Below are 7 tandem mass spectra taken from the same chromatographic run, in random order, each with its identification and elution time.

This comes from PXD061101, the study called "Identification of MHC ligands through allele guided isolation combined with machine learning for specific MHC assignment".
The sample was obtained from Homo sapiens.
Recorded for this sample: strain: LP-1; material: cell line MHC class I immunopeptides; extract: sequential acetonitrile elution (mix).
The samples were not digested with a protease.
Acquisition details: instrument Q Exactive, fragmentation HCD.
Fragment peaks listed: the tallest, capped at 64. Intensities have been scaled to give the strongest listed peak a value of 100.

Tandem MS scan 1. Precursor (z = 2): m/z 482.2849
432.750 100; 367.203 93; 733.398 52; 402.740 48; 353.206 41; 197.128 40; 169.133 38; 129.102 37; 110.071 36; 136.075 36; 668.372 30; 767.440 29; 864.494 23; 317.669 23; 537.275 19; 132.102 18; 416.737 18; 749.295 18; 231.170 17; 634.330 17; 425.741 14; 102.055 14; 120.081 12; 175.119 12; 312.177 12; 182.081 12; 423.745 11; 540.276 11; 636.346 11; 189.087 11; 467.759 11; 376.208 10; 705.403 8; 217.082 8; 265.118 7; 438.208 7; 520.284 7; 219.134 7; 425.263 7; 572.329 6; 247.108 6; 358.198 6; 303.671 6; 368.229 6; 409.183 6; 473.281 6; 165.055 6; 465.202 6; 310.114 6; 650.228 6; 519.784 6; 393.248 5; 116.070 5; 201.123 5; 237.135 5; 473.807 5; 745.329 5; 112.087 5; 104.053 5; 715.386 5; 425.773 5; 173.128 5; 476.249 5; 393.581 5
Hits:
1. VPVKGDHVI	near certain, 99%
Assigned peaks: 110.071 imm. H; 132.102 y1; 169.133 a2; 197.128 b2; 231.170 y2; 237.135 internal-HV; 310.114 internal-GDH; 358.198 b7-H2O 2+; 367.203 b7 2+; 368.229 y3; 409.183 internal-GDHV; 416.737 b8 2+; 423.745 y8-H2O 2+; 432.750 y8 2+; 438.208 internal-KGDH; 473.281 prec-H2O 2+; 540.276 y5; 634.330 internal-PVKGDH; 668.372 y6; 705.403 a7; 715.386 b7-H2O; 733.398 b7; 767.440 y7; 864.494 y8
RT: 18.7 min

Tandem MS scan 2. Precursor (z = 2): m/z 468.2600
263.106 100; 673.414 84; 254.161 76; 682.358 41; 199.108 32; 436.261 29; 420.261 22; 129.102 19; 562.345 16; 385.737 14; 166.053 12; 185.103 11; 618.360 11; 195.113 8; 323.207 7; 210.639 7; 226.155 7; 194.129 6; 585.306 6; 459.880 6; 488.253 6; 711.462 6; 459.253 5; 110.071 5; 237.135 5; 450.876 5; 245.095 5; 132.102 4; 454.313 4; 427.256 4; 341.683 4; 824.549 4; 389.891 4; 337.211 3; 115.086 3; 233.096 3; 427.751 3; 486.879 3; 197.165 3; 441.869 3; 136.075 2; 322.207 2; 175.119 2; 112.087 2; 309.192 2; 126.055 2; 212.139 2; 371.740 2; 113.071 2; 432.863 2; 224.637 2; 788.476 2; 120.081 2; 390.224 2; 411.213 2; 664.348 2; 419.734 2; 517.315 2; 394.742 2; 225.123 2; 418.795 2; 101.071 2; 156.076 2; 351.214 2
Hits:
1. PRPPPKPM[Oxidation]	near certain, 99%
Assigned peaks: 112.087 imm. R-NH3; 166.053 y1; 195.113 internal-PP; 199.108 y2-CH4SO; 224.637 b4 2+; 226.155 internal-PK; 237.135 b2-NH3; 245.095 y2-H2O; 254.161 b2; 263.106 y2; 323.207 internal-PPK; 337.211 b6 2+; 341.683 y6 2+; 351.214 b3; 385.737 b7 2+; 419.734 y7 2+; 420.261 internal-PPPK; 436.261 prec-CH4SO 2+; 459.253 prec-H2O 2+; 488.253 y4; 517.315 internal-PPPKP; 585.306 y5; 618.360 y6-CH4SO; 673.414 b6; 682.358 y6
RT: 2.4 min

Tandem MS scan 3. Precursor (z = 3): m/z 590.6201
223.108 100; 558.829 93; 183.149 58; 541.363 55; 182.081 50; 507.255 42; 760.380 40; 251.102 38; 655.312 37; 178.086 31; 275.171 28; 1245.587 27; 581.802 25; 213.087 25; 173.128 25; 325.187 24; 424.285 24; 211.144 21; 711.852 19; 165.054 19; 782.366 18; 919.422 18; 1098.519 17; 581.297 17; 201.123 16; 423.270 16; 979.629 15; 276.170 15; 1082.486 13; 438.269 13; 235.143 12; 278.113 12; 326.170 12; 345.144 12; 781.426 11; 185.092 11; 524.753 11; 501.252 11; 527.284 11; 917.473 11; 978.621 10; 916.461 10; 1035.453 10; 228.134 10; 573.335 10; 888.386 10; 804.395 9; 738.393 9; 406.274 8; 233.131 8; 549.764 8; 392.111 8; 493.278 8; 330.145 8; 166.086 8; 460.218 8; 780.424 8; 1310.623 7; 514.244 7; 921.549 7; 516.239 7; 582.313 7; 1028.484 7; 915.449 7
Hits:
1. YSPINLYHSSDAFKQ	near certain, 99%
Assigned peaks: 223.108 a2; 251.102 b2; 275.171 y2; 325.187 internal-PIN; 330.145 b3-H2O; 438.269 internal-PINL; 460.218 y8 2+; 493.278 y4; 507.255 y13 3+; 655.312 y11 2+; 711.852 y12 2+; 738.393 internal-PINLYH; 760.380 y13 2+; 782.366 y7; 919.422 y8; 1082.486 y9
RT: 52.6 min

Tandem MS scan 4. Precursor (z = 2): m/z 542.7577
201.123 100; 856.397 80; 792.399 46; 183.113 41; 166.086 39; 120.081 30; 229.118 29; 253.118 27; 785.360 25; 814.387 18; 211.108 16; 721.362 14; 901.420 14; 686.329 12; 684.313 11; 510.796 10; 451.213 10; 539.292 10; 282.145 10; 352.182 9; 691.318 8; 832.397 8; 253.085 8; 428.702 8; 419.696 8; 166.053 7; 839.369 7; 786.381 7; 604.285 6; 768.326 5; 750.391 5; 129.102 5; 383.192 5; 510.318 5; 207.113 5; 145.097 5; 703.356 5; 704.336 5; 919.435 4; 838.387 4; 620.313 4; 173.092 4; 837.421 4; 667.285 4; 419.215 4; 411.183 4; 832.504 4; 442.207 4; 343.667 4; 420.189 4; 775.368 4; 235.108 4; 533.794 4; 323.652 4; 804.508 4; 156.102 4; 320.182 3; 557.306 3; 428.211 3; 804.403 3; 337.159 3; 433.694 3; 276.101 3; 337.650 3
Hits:
1. EVATRM[Oxidation]QSF	near certain, 99%
Assigned peaks: 120.081 imm. F; 145.097 internal-AT-CO; 166.086 y1; 173.092 internal-AT; 201.123 a2; 211.108 b2-H2O; 229.118 b2; 235.108 y2-H2O; 253.118 y2; 276.101 internal-M[Oxidation]Q; 282.145 b3-H2O; 343.667 b6-H2O 2+; 383.192 b4-H2O; 419.696 y7-H2O 2+; 420.189 y7-NH3 2+; 428.702 y7 2+; 451.213 b8-H2O 2+; 539.292 b5-H2O; 557.306 b5; 620.313 y5-CH4SO; 667.285 y5-NH3; 684.313 y5; 686.329 b6-H2O; 704.336 b6; 721.362 y6-CH4SO; 768.326 y6-NH3; 785.360 y6; 792.399 y7-CH4SO; 804.403 a7; 814.387 b7-H2O; 832.397 b7; 838.387 y7-H2O; 839.369 y7-NH3; 856.397 y7; 901.420 b8-H2O; 919.435 b8
RT: 16.5 min

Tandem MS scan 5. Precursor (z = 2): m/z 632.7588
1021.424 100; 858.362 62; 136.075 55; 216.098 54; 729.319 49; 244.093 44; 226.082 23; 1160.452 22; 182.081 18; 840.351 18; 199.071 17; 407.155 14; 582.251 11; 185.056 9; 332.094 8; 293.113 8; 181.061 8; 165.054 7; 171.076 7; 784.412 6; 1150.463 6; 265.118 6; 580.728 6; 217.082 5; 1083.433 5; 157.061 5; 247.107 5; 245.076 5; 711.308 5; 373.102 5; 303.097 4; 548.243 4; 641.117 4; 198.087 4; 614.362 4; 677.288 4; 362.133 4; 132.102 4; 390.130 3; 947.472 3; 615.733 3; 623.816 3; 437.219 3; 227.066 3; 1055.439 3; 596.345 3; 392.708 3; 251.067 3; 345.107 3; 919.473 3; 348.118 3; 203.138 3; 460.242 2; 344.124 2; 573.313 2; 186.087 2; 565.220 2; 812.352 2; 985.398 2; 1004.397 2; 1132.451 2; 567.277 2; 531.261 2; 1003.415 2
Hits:
1. NEYEFRDEY	near certain, 99%
Assigned peaks: 136.075 imm. Y; 182.081 y1; 216.098 a2; 217.082 internal-DE-CO; 226.082 b2-H2O; 227.066 b2-NH3; 244.093 b2; 245.076 internal-DE; 293.113 y2-H2O; 390.130 b3-NH3; 407.155 b3; 548.243 internal-EFRD; 565.220 y4-NH3; 582.251 y4; 711.308 y5-H2O; 729.319 y5; 840.351 y6-H2O; 858.362 y6; 1003.415 y7-H2O; 1004.397 y7-NH3; 1021.424 y7; 1055.439 a8; 1083.433 b8; 1132.451 y8-H2O; 1150.463 y8
RT: 38.0 min

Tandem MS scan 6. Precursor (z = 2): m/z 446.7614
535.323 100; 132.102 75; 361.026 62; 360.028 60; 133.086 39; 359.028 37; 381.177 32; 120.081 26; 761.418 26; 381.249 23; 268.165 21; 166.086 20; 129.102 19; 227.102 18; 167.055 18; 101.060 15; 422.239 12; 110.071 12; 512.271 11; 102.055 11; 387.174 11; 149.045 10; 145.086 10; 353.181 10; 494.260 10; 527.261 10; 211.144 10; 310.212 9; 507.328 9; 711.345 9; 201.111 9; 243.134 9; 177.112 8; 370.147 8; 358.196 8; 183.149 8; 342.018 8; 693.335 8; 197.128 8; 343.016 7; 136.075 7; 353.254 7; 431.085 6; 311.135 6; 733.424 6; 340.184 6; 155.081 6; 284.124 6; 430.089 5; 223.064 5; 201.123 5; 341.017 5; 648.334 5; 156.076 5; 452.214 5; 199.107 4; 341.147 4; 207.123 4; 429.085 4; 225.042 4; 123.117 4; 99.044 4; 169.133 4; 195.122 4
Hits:
1. LPVAPGPEL	very likely, 95%
Assigned peaks: 102.055 imm. E; 132.102 y1; 183.149 a2; 211.144 b2; 243.134 y2-H2O; 268.165 internal-PVA; 284.124 internal-GPE; 310.212 b3; 340.184 y3-H2O; 353.254 a4; 358.196 y3; 381.177 internal-PGPE; 381.249 b4; 422.239 internal-PVAPG; 494.260 y5-H2O; 507.328 a6; 512.271 y5; 535.323 b6; 733.424 a8; 761.418 b8
RT: 63.0 min

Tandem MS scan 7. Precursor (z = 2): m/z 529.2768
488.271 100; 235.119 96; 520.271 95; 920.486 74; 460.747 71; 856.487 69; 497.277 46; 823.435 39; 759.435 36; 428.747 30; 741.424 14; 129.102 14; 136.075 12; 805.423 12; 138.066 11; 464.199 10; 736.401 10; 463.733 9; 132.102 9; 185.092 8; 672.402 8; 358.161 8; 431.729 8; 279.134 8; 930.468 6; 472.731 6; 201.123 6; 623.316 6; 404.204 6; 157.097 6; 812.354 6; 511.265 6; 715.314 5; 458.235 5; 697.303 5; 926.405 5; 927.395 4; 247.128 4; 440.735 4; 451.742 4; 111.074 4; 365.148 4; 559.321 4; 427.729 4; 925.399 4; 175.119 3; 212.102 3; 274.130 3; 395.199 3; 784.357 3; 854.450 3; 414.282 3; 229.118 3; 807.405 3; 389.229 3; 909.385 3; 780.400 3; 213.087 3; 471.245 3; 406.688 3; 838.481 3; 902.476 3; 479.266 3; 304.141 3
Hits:
1. HPSIM[Oxidation]RSTL	near certain, 99%
Assigned peaks: 132.102 y1; 157.097 internal-PS-CO; 185.092 internal-PS; 201.123 internal-SI; 235.119 b2; 304.141 b3-H2O; 404.204 b7-H2O 2+; 428.747 y8-CH4SO 2+; 451.742 y8-H2O 2+; 460.747 y8 2+; 463.733 b8 2+; 497.277 prec-CH4SO 2+; 520.271 prec-H2O 2+; 559.321 y5-CH4SO; 623.316 y5; 672.402 y6-CH4SO; 736.401 y6; 759.435 y7-CH4SO; 805.423 y7-H2O; 823.435 y7; 856.487 y8-CH4SO; 902.476 y8-H2O; 920.486 y8
RT: 16.1 min